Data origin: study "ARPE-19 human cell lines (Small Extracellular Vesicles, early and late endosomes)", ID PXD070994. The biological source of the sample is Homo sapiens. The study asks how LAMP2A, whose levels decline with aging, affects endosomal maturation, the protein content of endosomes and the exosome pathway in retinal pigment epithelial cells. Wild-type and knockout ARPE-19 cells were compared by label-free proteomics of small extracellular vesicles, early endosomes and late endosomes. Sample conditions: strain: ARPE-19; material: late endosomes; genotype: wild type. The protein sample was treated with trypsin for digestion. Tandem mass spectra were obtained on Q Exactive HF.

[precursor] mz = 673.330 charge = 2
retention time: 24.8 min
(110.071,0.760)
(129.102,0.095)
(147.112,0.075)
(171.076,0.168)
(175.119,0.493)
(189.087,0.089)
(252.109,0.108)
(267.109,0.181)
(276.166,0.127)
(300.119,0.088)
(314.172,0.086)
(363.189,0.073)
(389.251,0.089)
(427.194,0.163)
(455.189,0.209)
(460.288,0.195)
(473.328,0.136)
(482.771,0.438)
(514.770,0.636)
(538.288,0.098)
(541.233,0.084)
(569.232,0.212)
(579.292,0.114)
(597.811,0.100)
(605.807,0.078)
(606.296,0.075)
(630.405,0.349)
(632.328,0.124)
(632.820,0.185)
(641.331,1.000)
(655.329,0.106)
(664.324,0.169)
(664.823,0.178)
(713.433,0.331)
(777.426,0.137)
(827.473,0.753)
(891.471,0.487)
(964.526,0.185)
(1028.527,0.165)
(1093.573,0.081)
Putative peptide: STEHNM(ox)GLALTR, confident
Mods: oxidation on M6
Chemical formula: C54H92N18O20S
Calculated mass: 1344.6456 Da
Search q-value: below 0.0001
Protein: Alpha-1,6-mannosyl-glycoprotein 2-beta-N-acetylglucosaminyltransferase (MGAT2, Q10469)
Position in protein: 314-325
Taxon: Homo sapiens
Neutral mass: 1344.645 Da
Residues the ladder does not order: S1-T2, M6-L8
Ions assigned: 110.071 = Imm-H | 171.076 = b2-H2O | 175.119 = y1 | 189.087 = b2 | 252.109 = int(HN) | 267.109 = int(EH) | 276.166 = y2 | 300.119 = b3-H2O | 389.251 = y3 | 427.194 = a4 | 455.189 = b4 | 460.288 = y4 | 482.771 = y9-CH4SO^2 | 514.770 = y9^2 | 541.233 = a5 | 569.232 = b5 | 579.292 = y10^2 | 641.331 = precursor-CH4SO^2 | 664.324 = precursor-H2O^2 | 664.823 = precursor-NH3^2 | 713.433 = y7-CH4SO | 777.426 = y7 | 827.473 = y8-CH4SO | 891.471 = y8 | 1028.527 = y9 | 1093.573 = y10-CH4SO